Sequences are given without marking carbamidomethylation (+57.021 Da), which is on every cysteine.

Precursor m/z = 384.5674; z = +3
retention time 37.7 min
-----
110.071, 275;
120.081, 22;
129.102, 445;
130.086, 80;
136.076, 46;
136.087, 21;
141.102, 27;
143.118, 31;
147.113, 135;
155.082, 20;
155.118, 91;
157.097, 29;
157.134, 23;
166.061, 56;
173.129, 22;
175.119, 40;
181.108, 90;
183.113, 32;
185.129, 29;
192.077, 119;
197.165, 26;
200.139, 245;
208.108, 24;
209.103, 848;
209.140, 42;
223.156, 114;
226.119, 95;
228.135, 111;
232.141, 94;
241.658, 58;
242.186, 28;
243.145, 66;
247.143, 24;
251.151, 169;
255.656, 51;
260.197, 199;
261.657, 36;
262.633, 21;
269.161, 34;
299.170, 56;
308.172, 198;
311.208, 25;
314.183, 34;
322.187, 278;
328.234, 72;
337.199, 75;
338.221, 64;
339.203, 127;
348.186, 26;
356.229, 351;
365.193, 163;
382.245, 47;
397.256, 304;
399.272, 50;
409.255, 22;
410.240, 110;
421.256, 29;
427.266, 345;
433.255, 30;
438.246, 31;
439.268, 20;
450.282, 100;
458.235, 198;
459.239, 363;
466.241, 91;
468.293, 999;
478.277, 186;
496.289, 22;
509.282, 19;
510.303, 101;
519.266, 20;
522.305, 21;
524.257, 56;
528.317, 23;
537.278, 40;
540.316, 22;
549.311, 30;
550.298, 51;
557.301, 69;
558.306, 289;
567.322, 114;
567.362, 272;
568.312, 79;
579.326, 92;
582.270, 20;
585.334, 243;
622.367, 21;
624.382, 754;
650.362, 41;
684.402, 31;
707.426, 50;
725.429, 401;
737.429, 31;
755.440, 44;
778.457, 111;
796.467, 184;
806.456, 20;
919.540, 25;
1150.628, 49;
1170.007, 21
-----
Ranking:
  KNIATGVAHIK (confidence 0.99)
Molecular formula: C51H90N16O14
Monoisotopic mass: 1150.6822 Da
Explained intensity: 75%
Bond coverage: 9 of 10
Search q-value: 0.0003
Precursor neutral mass: 1150.680 Da
Residues the ladder does not order: K1-N2
Ion assignments:
110.07  immonium H
129.10  y1-H2O
130.09  y1-NH3
147.11  y1
157.10  internal-GV
157.13  internal-IA-CO
181.11  internal-AH-CO
185.13  internal-IA
200.14  internal-NI-CO
209.10  internal-AH
223.16  internal-HI-CO
226.12  b2-NH3
228.14  internal-NI
242.19  y2-H2O
243.15  b2
251.15  internal-HI
255.66  b5-H2O²⁺
260.20  y2
299.17  internal-NIA
308.17  internal-VAH
322.19  internal-AHI
328.23  a3
338.22  b3-H2O
339.20  b3-NH3
356.23  b3
365.19  internal-GVAH
397.26  y3
399.27  a4
409.26  b4-H2O
410.24  b4-NH3
421.26  internal-VAHI
427.27  b4
450.28  y4-H2O
468.29  y4
510.30  b5-H2O
528.32  b5
567.32  b6-H2O
567.36  y5
568.31  b6-NH3
585.33  b6
624.38  y6
684.40  b7
707.43  y7-H2O
725.43  y7
737.43  b8-H2O
755.44  b8
778.46  y8-H2O
796.47  y8

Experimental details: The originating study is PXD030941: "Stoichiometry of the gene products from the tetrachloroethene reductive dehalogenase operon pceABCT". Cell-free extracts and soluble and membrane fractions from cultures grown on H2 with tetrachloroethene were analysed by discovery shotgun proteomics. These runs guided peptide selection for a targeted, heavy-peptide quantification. Protease used: trypsin. Instrument of acquisition: Orbitrap Exploris 480.